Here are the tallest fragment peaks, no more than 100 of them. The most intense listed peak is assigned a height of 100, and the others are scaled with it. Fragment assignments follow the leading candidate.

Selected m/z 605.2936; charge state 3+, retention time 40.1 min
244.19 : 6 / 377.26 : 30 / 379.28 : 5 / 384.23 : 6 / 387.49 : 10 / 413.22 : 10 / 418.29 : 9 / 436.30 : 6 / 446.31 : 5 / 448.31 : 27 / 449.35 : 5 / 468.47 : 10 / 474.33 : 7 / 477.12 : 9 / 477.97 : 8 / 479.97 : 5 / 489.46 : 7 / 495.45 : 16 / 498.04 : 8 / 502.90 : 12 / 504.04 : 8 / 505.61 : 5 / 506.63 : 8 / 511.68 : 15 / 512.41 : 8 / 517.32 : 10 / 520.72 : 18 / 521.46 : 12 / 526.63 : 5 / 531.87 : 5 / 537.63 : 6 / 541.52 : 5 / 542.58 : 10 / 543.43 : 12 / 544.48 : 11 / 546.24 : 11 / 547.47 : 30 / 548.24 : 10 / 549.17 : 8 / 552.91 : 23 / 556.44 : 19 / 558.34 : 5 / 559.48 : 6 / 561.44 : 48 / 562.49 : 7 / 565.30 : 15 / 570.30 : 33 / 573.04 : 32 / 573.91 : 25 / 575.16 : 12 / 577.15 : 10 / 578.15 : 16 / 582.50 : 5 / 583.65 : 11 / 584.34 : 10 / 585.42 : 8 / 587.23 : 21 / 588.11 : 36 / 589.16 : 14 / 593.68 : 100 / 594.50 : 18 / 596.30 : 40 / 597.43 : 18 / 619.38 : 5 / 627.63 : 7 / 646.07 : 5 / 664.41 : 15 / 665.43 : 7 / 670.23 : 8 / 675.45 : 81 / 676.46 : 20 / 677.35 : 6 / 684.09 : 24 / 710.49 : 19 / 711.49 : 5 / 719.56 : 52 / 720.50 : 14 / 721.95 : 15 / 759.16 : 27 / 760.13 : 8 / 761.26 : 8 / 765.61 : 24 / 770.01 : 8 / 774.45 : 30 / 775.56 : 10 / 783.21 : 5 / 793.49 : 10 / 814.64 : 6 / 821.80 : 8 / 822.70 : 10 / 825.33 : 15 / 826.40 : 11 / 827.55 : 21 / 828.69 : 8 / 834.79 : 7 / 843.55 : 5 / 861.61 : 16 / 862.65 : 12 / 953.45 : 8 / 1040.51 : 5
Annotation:
ion	m/z
y3 +TEK	377.26
y5 +IA	561.44
y6 +N	675.45
y7 +V	774.45
y8 +S	861.61
y9++ +Q	495.45
y10++ +D	552.91
b7++	413.22
b8 +Q	953.45
b9 +S	1040.51
b9++	520.72
b10++ +V	570.30
b13++ +NIA	719.56
y5-H2O	543.43
b8-H2O++	468.47
y4 or b4	448.31
y12++ or b12++	684.09
b6 or b13-H2O++	710.49
y14++ or b14++	770.01
y5 13C	562.49
y6 13C	676.46
y7 13C	775.56
Plausible peptides:
1) KM[+15.9949]DGVYDQSVNIATEK	99%
Modifications: oxidation on M2
Chemical formula: C76H124N20O29S
Monoisotopic mass: 1812.8564 Da
Explained intensity: 34%
Cleavages seen: 7 of 15
Measured neutral mass: 1812.859 Da
Stretches of unproven order: K1-Y6, I12-A13, T14-K16

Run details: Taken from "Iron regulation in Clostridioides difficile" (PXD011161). The sample analysed here came from Clostridioides difficile 050-P50-2011. Conditions of this sample: material: cells (cytoplasmic proteome); genotype: wild type; treatment: high iron; dose: 15 µM iron; time: exponential growth phase; medium: Clostridium difficile minimal medium (CDMM). Proteolysis: trypsin. How were the spectra acquired? On LTQ Orbitrap Elite, using CID. Expect fragment mass errors of up to 0.5 m/z.